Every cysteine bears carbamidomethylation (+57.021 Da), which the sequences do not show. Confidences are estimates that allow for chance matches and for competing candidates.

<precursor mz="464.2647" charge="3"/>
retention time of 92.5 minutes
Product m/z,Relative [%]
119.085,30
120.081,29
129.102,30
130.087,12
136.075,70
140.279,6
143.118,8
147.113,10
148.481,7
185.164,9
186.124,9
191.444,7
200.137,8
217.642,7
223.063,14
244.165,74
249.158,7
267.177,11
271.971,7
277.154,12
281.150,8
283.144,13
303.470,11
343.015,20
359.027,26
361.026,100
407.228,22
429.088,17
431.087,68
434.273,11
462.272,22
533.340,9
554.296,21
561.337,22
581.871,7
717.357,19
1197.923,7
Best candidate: GKYIVLYFYPK [99%]
Formula: C72H103N13O15
Mass error: +1.9 ppm
Share of listed intensity explained: 49%
Protein's organism: Bacillus atrophaeus
Precursor neutral mass: 1389.772 Da
Peak assignments: 120.081 [Imm-F], 129.102 [y1-18], 130.087 [y1-17], 136.075 [Imm-Y], 147.113 [y1], 186.124 [b2], 244.165 [y2], 249.158 [int YI-28], 277.154 [int YI], 407.228 [y3], 434.273 [a4], 462.272 [b4], 533.340 [a5], 554.296 [y4], 561.337 [b5], 717.357 [y5]

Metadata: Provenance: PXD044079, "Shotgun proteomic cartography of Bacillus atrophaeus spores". The sample is from Bacillus atrophaeus ATCC 9372. Recorded for this sample: strain: ATCC 9372; material: spores; extract: SDS-PAGE single band, trypsin digest. Proteins were cut into peptides with trypsin. Measurements were performed with Q Exactive HF as the instrument.